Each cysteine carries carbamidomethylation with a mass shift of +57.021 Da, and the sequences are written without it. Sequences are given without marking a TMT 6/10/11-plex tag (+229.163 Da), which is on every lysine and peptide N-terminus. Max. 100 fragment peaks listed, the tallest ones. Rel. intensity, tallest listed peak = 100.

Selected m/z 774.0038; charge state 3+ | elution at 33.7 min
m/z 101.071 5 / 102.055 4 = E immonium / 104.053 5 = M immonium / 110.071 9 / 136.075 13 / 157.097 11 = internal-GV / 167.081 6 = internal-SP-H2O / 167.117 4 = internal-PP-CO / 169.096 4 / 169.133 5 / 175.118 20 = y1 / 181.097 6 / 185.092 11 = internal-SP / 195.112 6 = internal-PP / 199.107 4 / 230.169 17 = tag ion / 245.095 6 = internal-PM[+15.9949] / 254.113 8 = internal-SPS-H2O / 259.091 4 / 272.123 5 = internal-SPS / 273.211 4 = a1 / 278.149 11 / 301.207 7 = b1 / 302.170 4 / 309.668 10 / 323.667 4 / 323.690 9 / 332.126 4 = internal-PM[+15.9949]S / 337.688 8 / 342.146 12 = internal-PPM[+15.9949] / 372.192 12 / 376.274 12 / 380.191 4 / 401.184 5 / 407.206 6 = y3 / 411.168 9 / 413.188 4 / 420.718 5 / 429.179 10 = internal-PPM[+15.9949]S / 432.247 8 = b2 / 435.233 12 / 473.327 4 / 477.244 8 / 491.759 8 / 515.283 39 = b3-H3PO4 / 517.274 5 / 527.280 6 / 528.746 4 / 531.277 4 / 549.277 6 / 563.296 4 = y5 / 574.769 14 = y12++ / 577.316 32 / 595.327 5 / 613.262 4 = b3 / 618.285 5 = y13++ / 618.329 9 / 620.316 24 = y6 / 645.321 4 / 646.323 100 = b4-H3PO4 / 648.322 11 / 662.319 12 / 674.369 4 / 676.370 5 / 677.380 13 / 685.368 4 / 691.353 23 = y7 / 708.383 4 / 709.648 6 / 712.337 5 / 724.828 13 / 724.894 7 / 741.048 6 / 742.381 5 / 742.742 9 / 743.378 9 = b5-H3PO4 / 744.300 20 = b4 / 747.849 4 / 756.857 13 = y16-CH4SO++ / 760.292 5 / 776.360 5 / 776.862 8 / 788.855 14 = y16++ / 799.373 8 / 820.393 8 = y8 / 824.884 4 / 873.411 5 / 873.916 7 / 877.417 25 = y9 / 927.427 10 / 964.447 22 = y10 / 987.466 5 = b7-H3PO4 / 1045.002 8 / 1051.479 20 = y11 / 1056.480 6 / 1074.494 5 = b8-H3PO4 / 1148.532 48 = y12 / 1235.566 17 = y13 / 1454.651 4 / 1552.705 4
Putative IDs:
1. AMT[+79.9663]MPPM[+15.9949]SPSSGEAGGVTMR [firm]
Modified residues: phosphorylation on T3 and oxidation on M7; Explained intensity: 57%; Bond coverage: 15 of 19; Source protein: Spectrin beta chain (sptbn2, A0AB32TRJ9); Protein's organism: Danio rerio; Order taken from the database: P5-M7, G16-V17, T18-M19

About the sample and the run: The sample material stems from Danio rerio. The sample: material: liver; extract: IMAC phosphopeptide enrichment; tmt mix: wild type and elovl6 knockout livers. The peptides come from proteins digested with trypsin. Instrument = Q Exactive Plus; fragmentation = HCD.